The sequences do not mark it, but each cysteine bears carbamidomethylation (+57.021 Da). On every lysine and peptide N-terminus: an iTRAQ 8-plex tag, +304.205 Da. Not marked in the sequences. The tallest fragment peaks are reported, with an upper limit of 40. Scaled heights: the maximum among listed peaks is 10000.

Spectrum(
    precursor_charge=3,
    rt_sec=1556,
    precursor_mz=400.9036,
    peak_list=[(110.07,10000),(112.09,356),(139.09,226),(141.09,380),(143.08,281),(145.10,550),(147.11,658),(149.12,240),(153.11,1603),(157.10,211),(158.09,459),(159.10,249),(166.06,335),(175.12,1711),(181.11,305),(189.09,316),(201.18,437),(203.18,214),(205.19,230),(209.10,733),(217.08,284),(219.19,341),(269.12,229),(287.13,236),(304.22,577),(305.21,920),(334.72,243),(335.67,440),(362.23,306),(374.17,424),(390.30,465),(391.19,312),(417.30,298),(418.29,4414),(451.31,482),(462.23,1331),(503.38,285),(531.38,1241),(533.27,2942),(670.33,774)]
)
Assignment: LIHAASER
How sure: 0.99
Modified residues: only the fixed ones | Elemental formula: C45[13C]7H89N16[15N]O15 | Calculated monoisotopic mass: 1199.6929 Da | Matched intensity: 76% | Cleavages seen: 6 of 7 | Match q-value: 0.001 | Precursor neutral mass: 1199.689 Da
Peak identities: y1 = 175.12 | y3 = 391.19 | y4 = 462.23 | y5 = 533.27 | y6 = 670.33 | y6++ = 335.67 | b1 = 418.29 | b2 = 531.38 | b3++ = 334.72 | y1-NH3 = 158.09 | y2-NH3 = 287.13 | y3-NH3 = 374.17 | a1 = 390.30 | a2 = 503.38 | internal AA = 143.08 | internal HA-CO = 181.11 | internal SE-CO = 189.09 | internal HA = 209.10 | internal SE = 217.08 | imm. H = 110.07 | imm. R-NH3 = 112.09

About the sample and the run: The analysed material came from Capra hircus. Sample conditions: strain: Anhui white goat; material: ovary; itraq mix: prepubertal and pubertal ovaries. The protease used was trypsin. MS used: Q Exactive HF.